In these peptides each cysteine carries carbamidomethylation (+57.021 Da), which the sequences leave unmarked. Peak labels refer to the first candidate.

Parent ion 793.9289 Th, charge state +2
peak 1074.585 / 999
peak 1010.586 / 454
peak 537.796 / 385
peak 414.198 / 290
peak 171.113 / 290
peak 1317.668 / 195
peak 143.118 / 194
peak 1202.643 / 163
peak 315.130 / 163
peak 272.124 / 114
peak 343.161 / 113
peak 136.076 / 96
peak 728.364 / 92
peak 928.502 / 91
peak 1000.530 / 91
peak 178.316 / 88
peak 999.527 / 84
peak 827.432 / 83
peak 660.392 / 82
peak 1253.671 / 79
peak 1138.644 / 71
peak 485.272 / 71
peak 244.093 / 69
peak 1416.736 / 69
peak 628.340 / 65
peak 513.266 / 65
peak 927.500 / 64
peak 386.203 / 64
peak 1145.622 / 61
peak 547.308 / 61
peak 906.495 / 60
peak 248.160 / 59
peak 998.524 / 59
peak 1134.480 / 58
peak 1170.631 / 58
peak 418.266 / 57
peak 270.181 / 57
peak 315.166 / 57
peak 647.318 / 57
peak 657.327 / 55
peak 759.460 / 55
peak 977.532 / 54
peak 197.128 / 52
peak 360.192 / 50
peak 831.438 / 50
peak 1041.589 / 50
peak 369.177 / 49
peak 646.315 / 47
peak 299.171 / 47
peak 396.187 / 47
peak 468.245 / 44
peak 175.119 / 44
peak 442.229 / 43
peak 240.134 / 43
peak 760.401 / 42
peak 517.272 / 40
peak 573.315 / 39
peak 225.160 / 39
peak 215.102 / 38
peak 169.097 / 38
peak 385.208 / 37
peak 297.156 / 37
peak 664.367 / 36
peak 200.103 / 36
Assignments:
ion	m/z
a2	143.118
int AP	169.097
b2	171.113
int VD	215.102
int APA	240.134
int DGA	244.093
y2	248.160
b3	270.181
int VDG	272.124
int GAPA	297.156
int VDGA	343.161
int M[+15.9949]VL	360.192
b4	385.208
y4	418.266
b5	442.229
a6	485.272
b6	513.266
y10^2+	537.796
y5	547.308
y11^2+	573.315
int PAM[+15.9949]VLE	657.327
y6	660.392
y7	759.460
y8	906.495
y9	977.532
y10-CH4SO	1010.586
y10	1074.585
y12-CH4SO	1138.644
y11	1145.622
y12	1202.643
y13-CH4SO	1253.671
y13	1317.668
y14	1416.736
Ranked matches:
1. AVVDGAPAM[+15.9949]VLEAVTK, high
Modifications: oxidation on M9
Molecular formula: C69H119N17O23S
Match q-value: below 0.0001
Precursor neutral mass: 1585.843 Da
Stretches of unproven order: A1-V2, A13-V14, T15-K16

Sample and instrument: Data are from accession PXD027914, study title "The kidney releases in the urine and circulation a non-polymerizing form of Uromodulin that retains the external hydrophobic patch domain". Experimental condition: organism: Homo sapiens; method: Orbitrap Fusion Lumos, trypsin digest, EThcD. For digestion, trypsin was used. The spectra were recorded with HCD fragmentation.